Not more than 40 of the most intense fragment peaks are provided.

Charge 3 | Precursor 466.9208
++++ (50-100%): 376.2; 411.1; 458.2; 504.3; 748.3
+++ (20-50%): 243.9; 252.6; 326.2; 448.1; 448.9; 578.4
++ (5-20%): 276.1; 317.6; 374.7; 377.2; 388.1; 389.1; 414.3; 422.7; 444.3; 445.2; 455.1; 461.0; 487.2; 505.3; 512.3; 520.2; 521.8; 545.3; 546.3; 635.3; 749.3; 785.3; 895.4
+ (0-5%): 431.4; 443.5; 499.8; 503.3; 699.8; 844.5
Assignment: DQIYDIFQK[+229.1629]
Match probability: 99%
Modifications: a TMT 6/10/11-plex tag on K9
Molecular formula: C62[13C]4H100N13[15N]O19
Backbone bonds with an ion: 7 of 8
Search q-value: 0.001
Taxon: Homo sapiens
Measured neutral mass: 1397.741 Da
Order not fixed by the main ion series: D1-Q2
Interpreted peaks: 252.6 is y2^2+, 326.2 is y3^2+, 374.7 is b6^2+, 376.2 is y1, 377.2 is y1 iso1, 448.1 is b7^2+, 461.0 is prec-18^3+, 487.2 is y2-17, 504.3 is y2, 505.3 is y2 iso1, 512.3 is b8^2+, 520.2 is b4, 521.8 is y6^2+, 578.4 is y7^2+, 635.3 is b5, 748.3 is b6, 749.3 is b6 iso1, 895.4 is b7

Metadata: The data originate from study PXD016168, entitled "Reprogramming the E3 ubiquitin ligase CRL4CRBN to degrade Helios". Species: Homo sapiens. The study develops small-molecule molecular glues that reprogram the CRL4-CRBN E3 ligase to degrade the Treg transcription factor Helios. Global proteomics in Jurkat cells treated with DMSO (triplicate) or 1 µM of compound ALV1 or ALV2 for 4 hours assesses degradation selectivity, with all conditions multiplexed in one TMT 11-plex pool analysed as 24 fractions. Sample details: run type: fraction series; strain: Jurkat; material: cells; health: T-cell acute lymphoblastic leukemia cell line; time: 4 hours; tmt channels: vehicle (DMSO) x3, ALV1 1 µM, ALV2 1 µM; fraction: 6. The peptides come from proteins digested with trypsin. Spectra were recorded on Orbitrap Fusion Lumos using CID fragmentation. Fragment tolerance: 0.5 m/z.